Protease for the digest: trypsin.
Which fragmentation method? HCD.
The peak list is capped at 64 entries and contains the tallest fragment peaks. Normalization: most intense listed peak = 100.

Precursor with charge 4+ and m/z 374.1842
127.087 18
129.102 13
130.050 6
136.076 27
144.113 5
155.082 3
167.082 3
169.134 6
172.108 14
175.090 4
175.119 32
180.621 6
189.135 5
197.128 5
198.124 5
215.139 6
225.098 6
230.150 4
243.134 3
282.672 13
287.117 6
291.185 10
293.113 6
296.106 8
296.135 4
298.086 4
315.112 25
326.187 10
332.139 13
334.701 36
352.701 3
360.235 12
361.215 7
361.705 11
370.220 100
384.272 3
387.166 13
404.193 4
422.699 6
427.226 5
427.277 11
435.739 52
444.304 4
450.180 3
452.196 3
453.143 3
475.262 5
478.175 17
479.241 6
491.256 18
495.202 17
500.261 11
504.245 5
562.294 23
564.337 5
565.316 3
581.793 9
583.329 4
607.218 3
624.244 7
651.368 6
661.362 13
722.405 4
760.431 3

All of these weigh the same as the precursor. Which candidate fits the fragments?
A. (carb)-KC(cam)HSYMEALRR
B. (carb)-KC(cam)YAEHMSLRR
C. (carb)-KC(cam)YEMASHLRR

(carb)-KC(cam)YEMASHLRR, candidate C. Ion types: b and y; matched: 5 for A, 7 for B and 12 for C.

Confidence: high
What each peak is: Y immonium (136.076) | a1 (144.113) | b1 (172.108) | y1 (175.119) | int(SH) (225.098) | y4-NH3 2+ (282.672) | y4 2+ (291.185) | int(YE) (293.113) | int(ASH) (296.135) | b2-NH3 (315.112) | y5-NH3 2+ (326.187) | b2 (332.139) | y5 2+ (334.701) | y6-H2O 2+ (361.215) | y6-NH3 2+ (361.705) | y6 2+ (370.220) | y7-NH3 2+ (427.226) | y3-NH3 (427.277) | y7 2+ (435.739) | y3 (444.304) | int(C(cam)YE) (453.143) | b3-NH3 (478.175) | y8-H2O 2+ (491.256) | b3 (495.202) | y8 2+ (500.261) | y4-NH3 (564.337) | y9 2+ (581.793) | b4-NH3 (607.218) | b4 (624.244) | y5-NH3 (651.368) | y6-NH3 (722.405)